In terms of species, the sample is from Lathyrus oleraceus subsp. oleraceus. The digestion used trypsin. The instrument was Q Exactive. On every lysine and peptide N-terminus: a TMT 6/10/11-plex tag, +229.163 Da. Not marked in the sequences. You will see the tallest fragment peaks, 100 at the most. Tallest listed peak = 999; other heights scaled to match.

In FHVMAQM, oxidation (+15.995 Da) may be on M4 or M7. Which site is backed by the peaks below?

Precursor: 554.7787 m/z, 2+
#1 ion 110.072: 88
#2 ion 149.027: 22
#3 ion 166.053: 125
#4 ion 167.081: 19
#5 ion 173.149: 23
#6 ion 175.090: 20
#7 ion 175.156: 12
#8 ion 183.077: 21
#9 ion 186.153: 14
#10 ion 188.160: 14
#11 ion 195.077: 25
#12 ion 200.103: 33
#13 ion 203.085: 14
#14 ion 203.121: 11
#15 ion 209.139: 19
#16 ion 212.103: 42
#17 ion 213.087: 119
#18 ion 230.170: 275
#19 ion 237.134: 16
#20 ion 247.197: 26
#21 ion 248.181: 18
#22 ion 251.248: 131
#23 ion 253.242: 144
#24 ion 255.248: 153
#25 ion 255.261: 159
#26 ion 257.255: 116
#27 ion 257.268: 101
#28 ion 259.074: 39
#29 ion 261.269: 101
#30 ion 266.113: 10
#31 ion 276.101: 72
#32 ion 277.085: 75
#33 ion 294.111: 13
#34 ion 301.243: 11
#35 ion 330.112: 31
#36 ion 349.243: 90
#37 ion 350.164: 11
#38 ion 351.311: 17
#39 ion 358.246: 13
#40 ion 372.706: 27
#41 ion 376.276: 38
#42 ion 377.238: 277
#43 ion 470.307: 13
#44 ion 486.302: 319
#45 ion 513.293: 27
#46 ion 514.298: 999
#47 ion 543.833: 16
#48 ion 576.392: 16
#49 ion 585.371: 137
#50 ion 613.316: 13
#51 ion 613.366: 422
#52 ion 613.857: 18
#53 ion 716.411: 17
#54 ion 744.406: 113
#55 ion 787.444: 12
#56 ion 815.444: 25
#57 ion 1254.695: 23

The fragment evidence, y1 at 166.053, b4^2+ at 372.706 and b4 at 744.406, agrees with M7 but not with M4. Assigned site M7: FHVMAQM[Oxidation].

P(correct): 99%
Explained peaks: 514.30 b2, 613.37 b3, 486.30 a2, 377.24 b1, 230.17 intact tag, 585.37 a3, 166.05 y1, 744.41 b4, 349.24 a1, 110.07 H immonium, 277.09 y2-17, 276.10 y2-18, 200.10 int(AQ), 372.71 b4^2+, 815.44 b5, 175.09 int(MA-28), 209.14 int(HV-28), 716.41 a4, 237.13 int(HV), 203.09 int(MA), 294.11 y2, 787.44 a5